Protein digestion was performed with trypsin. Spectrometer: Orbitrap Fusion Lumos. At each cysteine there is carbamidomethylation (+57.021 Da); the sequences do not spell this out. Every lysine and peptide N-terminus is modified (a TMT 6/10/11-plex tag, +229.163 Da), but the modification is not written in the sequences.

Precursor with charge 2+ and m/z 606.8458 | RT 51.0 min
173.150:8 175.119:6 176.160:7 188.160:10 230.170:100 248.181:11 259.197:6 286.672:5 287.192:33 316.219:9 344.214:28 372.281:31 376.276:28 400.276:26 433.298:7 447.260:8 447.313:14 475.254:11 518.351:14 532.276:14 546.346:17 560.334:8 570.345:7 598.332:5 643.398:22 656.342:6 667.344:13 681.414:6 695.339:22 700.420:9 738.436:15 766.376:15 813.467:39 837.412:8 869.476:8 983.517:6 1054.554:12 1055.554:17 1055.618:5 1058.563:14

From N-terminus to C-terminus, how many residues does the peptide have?
It contains 7 residues.

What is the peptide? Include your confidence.
1. NMGYAAK (confidence 0.99)

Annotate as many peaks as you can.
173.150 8 unknown
175.119 6 unknown
176.160 7 unknown
188.160 10 unknown
230.170 100 cleaved tag
248.181 11 unknown
259.197 6 unknown
286.672 5 unknown
287.192 33 unknown
316.219 9 a1
344.214 28 b1
372.281 31 unknown
376.276 28 y1
400.276 26 unknown
433.298 7 unknown
447.260 8 a2
447.313 14 y2
475.254 11 b2
518.351 14 y3
532.276 14 b3
546.346 17 unknown
560.334 8 unknown
570.345 7 unknown
598.332 5 p-NH3++
643.398 22 unknown
656.342 6 unknown
667.344 13 a4
681.414 6 y4
695.339 22 b4
700.420 9 unknown
738.436 15 y5
766.376 15 b5
813.467 39 unknown
837.412 8 b6
869.476 8 y6
983.517 6 unknown
1054.554 12 unknown
1055.554 17 unknown
1055.618 5 unknown
1058.563 14 unknown

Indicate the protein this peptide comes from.
Charged multivesicular body protein 4b (Chmp4b, Q9D8B3), residues 108 to 114.

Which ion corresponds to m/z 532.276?
The peak at m/z 532.276 comes from b3, that is, the first 3 residues (NMG), charge 1+.

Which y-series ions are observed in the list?
y1, y2, y3, y4, y5 and y6.

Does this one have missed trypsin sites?
None.